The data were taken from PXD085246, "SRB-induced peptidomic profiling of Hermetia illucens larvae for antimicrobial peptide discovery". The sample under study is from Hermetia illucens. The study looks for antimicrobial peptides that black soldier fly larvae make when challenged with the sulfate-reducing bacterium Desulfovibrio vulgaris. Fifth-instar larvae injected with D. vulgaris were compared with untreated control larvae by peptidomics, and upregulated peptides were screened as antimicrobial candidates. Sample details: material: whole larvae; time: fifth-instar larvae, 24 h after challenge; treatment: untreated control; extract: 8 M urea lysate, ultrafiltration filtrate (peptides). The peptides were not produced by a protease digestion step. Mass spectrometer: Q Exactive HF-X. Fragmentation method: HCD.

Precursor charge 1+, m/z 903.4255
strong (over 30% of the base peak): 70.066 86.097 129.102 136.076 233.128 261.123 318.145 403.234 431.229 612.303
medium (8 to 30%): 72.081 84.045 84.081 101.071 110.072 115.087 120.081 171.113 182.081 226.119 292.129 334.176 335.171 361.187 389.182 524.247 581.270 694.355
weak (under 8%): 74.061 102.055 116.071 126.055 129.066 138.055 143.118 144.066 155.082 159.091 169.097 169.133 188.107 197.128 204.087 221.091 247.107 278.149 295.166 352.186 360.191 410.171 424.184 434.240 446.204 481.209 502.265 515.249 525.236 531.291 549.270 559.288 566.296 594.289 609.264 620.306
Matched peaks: 182.081 y1 +Y | 295.166 y2 +L | 352.186 y3 +G | 515.249 y4 +Y | 612.303 y5 +P | 129.066 b2 +AG | 292.129 b3 +Y | 389.182 b4 +P | 609.264 b6 +YG | 334.176 y3-H2O | 101.071 a2 | 361.187 a4 | 581.270 a6 | 318.145 internal GYP | 424.184 internal YPY | 431.229 internal PYGL | 481.209 internal GYPY | 70.066 immonium P | 86.097 immonium L/I | 136.076 immonium Y
Rank 1: AGYPYGLY
Confidence in the match: 0.99
Modifications: none; Theoretical neutral mass: 902.4174 Da; Precursor error: +0.9 ppm; Intensity explained: 48%; Cleavages seen: 6 of 7; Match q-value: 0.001; Precursor neutral mass: 902.418 Da; Order not fixed by the main ion series: A1-G2